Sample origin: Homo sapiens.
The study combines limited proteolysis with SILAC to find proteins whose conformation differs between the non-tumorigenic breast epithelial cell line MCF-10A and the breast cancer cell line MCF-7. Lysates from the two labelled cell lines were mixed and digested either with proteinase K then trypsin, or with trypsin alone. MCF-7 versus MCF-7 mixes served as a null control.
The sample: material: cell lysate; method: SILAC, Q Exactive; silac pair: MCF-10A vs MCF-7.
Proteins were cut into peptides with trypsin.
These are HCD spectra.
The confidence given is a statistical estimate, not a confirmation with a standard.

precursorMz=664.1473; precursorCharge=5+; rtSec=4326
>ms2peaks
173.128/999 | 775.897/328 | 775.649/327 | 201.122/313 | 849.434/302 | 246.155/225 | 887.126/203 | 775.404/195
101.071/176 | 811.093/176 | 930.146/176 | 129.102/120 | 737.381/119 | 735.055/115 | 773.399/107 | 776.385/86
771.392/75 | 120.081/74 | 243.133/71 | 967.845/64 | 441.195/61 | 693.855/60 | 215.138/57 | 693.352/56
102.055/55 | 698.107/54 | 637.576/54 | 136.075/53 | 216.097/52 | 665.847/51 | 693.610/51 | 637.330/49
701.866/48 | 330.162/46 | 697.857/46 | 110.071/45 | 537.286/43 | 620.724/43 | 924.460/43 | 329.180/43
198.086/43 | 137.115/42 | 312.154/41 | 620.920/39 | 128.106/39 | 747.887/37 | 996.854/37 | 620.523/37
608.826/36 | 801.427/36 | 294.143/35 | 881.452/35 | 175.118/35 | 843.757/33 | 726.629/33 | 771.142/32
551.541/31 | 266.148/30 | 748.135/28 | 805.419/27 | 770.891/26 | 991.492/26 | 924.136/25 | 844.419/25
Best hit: TVQSLEIDLDSMRNLKASLENSLREVEAR (confidence 0.99)
PTMs: none
Elemental formula: C138H238N42O50S
Share of listed intensity explained: 61%
From protein: Keratin, type I cytoskeletal 18 (KRT18, P05783)
Taxon: Homo sapiens
Precursor neutral mass: 3315.700 Da
What each peak is:
101.071: imm. Q
102.055: imm. E
173.128: a2
175.118: y1
198.086: internal QS-H2O
201.122: b2
215.138: internal LE-CO
216.097: internal QS
243.133: internal LE
246.155: y2
312.154: b3-NH3
329.180: b3
330.162: internal SLE
537.286: y9^2
693.352: y12-NH3^2
693.855: y12-NH3^2 isotope
701.866: y12^2
735.055: y19^3
737.381: y13^2
773.399: y20^3
801.427: y14^2
811.093: y21^3
849.434: y22^3
887.126: y23^3
930.146: y24^3
967.845: y25^3
996.854: y26^3